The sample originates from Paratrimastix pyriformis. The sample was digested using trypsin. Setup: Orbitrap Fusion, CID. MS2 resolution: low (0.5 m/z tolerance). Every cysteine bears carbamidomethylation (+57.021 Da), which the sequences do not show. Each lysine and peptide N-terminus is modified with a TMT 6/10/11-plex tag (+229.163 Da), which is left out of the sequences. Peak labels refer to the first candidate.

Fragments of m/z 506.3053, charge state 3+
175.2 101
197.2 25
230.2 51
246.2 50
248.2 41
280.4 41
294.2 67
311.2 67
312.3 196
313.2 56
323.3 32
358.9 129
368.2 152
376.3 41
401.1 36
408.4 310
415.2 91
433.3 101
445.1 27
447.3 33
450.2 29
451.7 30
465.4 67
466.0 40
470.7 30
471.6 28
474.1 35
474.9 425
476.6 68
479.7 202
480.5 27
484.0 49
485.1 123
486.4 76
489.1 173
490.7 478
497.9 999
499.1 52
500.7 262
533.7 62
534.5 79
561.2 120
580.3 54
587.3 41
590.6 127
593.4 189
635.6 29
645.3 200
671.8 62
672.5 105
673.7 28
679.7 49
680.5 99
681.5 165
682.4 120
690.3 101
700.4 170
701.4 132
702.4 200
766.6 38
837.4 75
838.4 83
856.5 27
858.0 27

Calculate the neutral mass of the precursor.
The value is 1515.894 Da, the product of (m/z − 1.00728) and 3.

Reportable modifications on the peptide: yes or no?
No, none to report.

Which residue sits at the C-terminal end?
Arginine, R.

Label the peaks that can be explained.
175.2 = y1; 408.4 = b3++; 433.3 = y3-H2O; 465.4 = b4++; 500.7 = p-H2O+++; 587.3 = b1; 590.6 = b6++; 700.4 = b2; 702.4 = y5

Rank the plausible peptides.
{"KLDNHLYR": 0.95}

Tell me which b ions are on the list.
b1, b2, b3, b4 and b6.

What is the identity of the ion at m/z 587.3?
Assignment for m/z 587.3: b1, i.e. the first residue (K), charge 1+.

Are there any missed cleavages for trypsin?
The enzyme failed to cut after K1, giving a count of 1.